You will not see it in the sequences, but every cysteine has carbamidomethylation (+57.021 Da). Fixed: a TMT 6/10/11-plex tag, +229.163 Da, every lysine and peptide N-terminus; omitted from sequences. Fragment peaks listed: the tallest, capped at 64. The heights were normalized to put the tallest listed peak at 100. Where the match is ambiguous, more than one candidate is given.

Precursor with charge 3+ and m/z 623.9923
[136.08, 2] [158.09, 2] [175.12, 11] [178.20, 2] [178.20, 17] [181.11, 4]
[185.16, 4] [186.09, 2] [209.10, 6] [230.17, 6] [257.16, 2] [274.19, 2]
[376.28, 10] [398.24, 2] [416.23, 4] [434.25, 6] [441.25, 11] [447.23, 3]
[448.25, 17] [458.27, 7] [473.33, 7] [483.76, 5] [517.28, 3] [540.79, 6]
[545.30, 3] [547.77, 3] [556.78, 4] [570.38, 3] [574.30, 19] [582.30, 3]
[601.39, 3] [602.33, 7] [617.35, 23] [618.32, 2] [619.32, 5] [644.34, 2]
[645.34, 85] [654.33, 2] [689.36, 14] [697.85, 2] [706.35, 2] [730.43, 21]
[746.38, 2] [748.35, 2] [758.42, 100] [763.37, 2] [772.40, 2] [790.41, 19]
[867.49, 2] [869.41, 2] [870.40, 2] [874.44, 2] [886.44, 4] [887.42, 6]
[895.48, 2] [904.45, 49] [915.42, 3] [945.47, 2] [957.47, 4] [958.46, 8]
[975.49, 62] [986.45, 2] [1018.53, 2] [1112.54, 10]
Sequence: GETGALHANTSGSPSVR (99%)
PTMs: only the fixed ones
Calculated mass: 1868.9543 Da
Error: +0.4 ppm
Share of listed intensity explained: 86%
Backbone bonds with an ion: 14 of 16
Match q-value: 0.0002
Protein match: Ubiquinone biosynthesis O-methyltransferase, mitochondrial (Coq3, Q8BMS4)
Residues: 349-365
Species: Mus musculus
Observed mass: 1868.955 Da
Peak labels: y1 = 175.12, y2 = 274.19, y4 = 458.27, y5 = 545.30, y6 = 602.33, y7 = 689.36, y8 = 790.41, y9 = 904.45, y10 = 975.49, y11 = 1112.54, y11++ = 556.78, b2 = 416.23, b3 = 517.28, b4 = 574.30, b5 = 645.34, b6 = 758.42, b7 = 895.48, b7++ = 448.25, b8++ = 483.76, b9++ = 540.79, y1-NH3 = 158.09, y2-NH3 = 257.16, y4-NH3 = 441.25, y8-H2O = 772.40, y9-H2O = 886.44, y9-NH3 = 887.42, y10-H2O = 957.47, y10-NH3 = 958.46, y11-H2O++ = 547.77, b10-H2O++ = 582.30, b12-H2O++ = 654.33, b13-H2O++ = 697.85, a5 = 617.35, a6 = 730.43, a7 = 867.49, prec-NH3+++ = 618.32, int. HA-CO = 181.11, int. AN = 186.09, int. HA = 209.10, whole tag = 230.17

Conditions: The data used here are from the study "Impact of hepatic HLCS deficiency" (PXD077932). Species of origin: Mus musculus. Sample details: run type: fraction series; material: liver; genotype: Hlcs floxed; time: 24 h fasted; tmt mix: eGFP-injected control and iCre-injected Hlcs liver knockout; fraction: 10. Digestion enzyme: trypsin. Measured on Orbitrap Fusion Lumos (HCD).